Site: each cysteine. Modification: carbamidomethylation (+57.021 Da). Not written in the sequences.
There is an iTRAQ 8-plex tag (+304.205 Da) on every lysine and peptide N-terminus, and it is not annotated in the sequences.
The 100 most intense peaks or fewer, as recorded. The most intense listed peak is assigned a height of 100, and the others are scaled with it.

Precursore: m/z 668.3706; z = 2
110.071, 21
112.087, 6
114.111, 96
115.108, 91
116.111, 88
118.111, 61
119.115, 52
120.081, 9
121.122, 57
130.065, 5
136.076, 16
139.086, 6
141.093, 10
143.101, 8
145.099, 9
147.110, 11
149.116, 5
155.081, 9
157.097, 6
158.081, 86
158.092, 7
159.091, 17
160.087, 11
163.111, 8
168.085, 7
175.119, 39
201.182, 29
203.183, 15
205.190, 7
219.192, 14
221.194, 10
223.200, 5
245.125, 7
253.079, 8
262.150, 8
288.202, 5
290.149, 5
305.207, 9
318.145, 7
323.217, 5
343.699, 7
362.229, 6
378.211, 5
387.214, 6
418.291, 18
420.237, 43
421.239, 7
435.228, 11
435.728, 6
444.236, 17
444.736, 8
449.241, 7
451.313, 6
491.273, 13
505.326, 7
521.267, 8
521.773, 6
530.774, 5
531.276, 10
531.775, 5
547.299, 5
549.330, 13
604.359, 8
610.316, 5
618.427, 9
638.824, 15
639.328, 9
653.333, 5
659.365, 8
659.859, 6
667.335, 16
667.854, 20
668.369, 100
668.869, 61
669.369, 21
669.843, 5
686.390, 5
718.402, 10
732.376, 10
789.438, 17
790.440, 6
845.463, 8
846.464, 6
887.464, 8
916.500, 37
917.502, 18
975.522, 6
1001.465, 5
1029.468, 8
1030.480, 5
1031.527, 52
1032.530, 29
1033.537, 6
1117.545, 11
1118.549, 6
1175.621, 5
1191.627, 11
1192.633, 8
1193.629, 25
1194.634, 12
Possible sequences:
#1 DAINAWVSR, very high, 99%
Modifications: only the fixed ones
Error: +1.3 ppm
Share of listed intensity explained: 54%
Backbone bonds with an ion: 8 of 8
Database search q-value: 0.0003
Measured neutral mass: 1334.727 Da
Stretches of unproven order: none
Fragment ions:
parent++	668.369
reporter ion	114.111
reporter ion	115.108
reporter ion	116.111
parent++ M+1	668.869
reporter ion	118.111
reporter ion	121.122
reporter ion	119.115
b1	420.237
y1	175.119
y8	916.500
parent++ M+2	669.369
y8 M+1	917.502
imm W	159.091
b5	789.438
b2	491.273
b4	718.402
y6	732.376
y7	845.463
parent-H2O++	659.365
b3	604.359
y2	262.150
y1-NH3	158.092
b1 M+1	421.239
y2-NH3	245.125
b5 M+1	790.440
y7 M+1	846.464
imm R-NH3	112.087
b6	975.522
y4	547.299

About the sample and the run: Source organism: Penaeus vannamei. Sample details: material: hepatopancreas; treatment: white spot syndrome virus infection; time: 12 h post infection. Enzymatic digestion was performed using trypsin. The instrument was Q Exactive HF.